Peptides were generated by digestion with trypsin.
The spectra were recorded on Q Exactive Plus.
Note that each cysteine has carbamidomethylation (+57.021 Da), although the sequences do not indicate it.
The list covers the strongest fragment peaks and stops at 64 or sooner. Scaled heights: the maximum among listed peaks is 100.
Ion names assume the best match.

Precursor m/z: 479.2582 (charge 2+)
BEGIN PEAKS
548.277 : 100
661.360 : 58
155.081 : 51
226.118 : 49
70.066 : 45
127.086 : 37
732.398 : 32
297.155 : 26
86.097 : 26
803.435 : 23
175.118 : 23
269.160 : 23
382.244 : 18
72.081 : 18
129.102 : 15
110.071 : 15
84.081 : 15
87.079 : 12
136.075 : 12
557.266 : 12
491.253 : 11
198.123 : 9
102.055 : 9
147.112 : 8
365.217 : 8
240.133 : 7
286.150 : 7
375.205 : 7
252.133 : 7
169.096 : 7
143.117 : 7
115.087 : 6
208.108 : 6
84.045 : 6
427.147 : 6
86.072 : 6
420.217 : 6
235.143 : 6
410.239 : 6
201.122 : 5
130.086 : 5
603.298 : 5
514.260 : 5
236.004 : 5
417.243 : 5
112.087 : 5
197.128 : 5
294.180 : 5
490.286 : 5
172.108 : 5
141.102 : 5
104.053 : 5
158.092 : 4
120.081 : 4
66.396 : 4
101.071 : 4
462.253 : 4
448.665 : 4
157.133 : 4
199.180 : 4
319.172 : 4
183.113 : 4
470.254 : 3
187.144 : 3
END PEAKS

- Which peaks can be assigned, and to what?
  70.07 imm(P), 86.10 imm(L/I), 112.09 imm(R-NH3), 127.09 a2, 141.10 PA-CO internal, 155.08 b2, 158.09 y1-NH3, 169.10 PA internal, 175.12 y1, 198.12 a3, 208.11 b3-H2O, 226.12 b3, 240.13 PAA internal, 269.16 a4, 297.16 b4, 319.17 y3, 382.24 a5, 410.24 b5, 420.22 y4, 470.25 precursor-H2O 2+, 491.25 y5, 548.28 y6, 661.36 y7, 732.40 y8, 803.44 y9

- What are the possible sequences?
  GPAALGATGSR
How sure: near certain
Also possible: none found